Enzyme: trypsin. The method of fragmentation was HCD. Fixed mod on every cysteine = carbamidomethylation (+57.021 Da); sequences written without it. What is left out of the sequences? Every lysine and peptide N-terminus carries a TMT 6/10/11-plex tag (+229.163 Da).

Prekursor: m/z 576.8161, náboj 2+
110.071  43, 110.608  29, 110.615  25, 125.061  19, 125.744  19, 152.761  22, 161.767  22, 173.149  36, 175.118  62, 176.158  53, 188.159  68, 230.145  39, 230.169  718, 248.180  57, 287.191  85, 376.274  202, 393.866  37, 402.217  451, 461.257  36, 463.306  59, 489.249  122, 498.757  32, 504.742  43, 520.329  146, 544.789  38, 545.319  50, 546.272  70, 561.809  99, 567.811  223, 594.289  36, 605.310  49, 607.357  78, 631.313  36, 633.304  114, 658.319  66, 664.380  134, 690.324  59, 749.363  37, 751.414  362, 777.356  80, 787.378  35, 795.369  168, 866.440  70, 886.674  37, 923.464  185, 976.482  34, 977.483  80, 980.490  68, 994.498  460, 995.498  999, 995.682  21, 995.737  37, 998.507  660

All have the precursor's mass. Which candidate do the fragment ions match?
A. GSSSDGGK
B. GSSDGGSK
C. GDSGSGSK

Candidate C. Ion matches (b and y): 5 for A, 9 for B and 14 for C.

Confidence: 99%
Peak identities: 230.169 cleaved tag | 402.217 b2 | 751.414 y6 | 567.811 prec-18^2+ | 376.274 y1 | 520.329 y3 | 664.380 y5 | 489.249 b3 | 633.304 b5 | 287.191 b1 | 777.356 b7 | 607.357 y4 | 866.440 y7 | 546.272 b4 | 463.306 y2 | 690.324 b6 | 605.310 a5 | 749.363 a7 | 461.257 a3